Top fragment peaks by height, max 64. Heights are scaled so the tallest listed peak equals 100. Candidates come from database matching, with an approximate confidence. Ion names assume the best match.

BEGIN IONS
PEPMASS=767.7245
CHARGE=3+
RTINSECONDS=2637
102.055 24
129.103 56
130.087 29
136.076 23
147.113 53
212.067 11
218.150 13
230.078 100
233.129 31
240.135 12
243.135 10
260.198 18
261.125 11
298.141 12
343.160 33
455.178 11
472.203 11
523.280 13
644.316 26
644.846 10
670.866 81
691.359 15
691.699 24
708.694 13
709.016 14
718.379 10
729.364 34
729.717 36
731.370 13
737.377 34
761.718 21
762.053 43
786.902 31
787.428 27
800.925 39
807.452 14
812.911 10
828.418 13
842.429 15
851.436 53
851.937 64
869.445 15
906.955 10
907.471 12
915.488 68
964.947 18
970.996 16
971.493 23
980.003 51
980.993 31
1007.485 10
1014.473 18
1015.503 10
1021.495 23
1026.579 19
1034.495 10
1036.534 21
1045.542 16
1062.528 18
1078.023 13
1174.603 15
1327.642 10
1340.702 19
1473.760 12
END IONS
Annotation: 102.06 [Imm-E]; 129.10 [y1-H2O]; 130.09 [y1-NH3]; 147.11 [y1]; 212.07 [b2-H2O]; 230.08 [b2]; 243.14 [int LE]; 260.20 [y2]; 343.16 [b3]; 455.18 [b4-NH3]; 472.20 [b4]; 523.28 [y8^2]; 737.38 [y12^2]; 761.72 [parent-H2O^3]; 762.05 [parent-NH3^3]; 786.90 [y13^2]; 828.42 [b7]; 842.43 [y14-H2O^2]; 851.44 [y14^2]; 851.94 [y14^2 iso1]; 906.96 [y15-NH3^2]; 915.49 [y15^2]; 964.95 [b16^2]; 971.00 [y16-H2O^2]; 971.49 [y16-NH3^2]; 980.00 [y16^2]; 1014.47 [b9]; 1021.50 [b17^2]; 1036.53 [y17^2]; 1045.54 [y8]; 1078.02 [b18^2]; 1174.60 [y9]; 1473.76 [y12]
Peptide call: DNLEKEVGELEEEERELLK
Assignment confidence: 99%
Runners-up: none close
Mods: none; Molecular formula: C97H161N25O39; Bonds covered: 12 of 18; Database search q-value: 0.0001; Observed mass: 2300.152 Da; Order not fixed by the main ion series: D1-N2, G8-E9, E12-E16

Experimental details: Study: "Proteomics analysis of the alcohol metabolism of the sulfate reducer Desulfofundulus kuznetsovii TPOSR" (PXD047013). The sample originates from Desulfofundulus sp. TPOSR. Sample details: strain: TPOSR (DSM 110707); genome: GCF_011393055.1; material: cells; treatment: lactate (20 mM) as electron donor; time: mid-exponential phase. Digestion enzyme: trypsin. The peptide ions were fragmented by HCD; the mass spectrometer was Orbitrap Exploris 480.